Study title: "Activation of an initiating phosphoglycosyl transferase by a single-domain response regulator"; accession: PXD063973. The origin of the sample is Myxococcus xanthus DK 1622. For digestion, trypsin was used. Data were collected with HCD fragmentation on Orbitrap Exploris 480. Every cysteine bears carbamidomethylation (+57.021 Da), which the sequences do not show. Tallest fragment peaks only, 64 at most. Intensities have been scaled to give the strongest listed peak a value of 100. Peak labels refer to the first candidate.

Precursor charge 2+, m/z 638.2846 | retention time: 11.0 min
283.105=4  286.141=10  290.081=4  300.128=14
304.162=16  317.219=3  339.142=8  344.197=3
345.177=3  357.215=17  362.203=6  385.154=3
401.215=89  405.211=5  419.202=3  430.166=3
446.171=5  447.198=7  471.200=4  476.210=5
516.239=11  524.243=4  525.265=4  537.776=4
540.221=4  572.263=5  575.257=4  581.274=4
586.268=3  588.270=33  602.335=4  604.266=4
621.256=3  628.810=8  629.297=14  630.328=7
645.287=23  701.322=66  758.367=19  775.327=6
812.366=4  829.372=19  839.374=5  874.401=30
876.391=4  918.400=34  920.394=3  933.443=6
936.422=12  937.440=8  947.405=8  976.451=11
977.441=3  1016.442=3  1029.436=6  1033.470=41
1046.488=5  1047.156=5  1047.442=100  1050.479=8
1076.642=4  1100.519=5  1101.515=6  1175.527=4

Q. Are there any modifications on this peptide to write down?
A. The answer is no.

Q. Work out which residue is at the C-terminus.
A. Arginine, symbol R.

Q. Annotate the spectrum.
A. b3-NH3 at 283.11; b3 at 300.13; y2 at 304.16; a4 at 419.20; b4-NH3 at 430.17; b4 at 447.20; y4 at 476.21; y10-H2O++ at 572.26; b5 at 575.26; y10++ at 581.27; y5-H2O at 586.27; y5 at 604.27; y6 at 701.32; y7-NH3 at 812.37; y7 at 829.37; b8-H2O at 839.37; y8 at 976.45; y9-NH3 at 1016.44; y9 at 1033.47

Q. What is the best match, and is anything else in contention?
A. NQGFQPQGDER - probable, 90%
Probably co-isolated: VKECIEDPER, 2+, precursor 637.81. Ions: b3 at 357.22; y3 at 401.22; y4 at 516.24; b5 at 630.33; y5 at 645.29; y6 at 758.37; b7 at 874.40; y7 at 918.40; y8 at 1047.44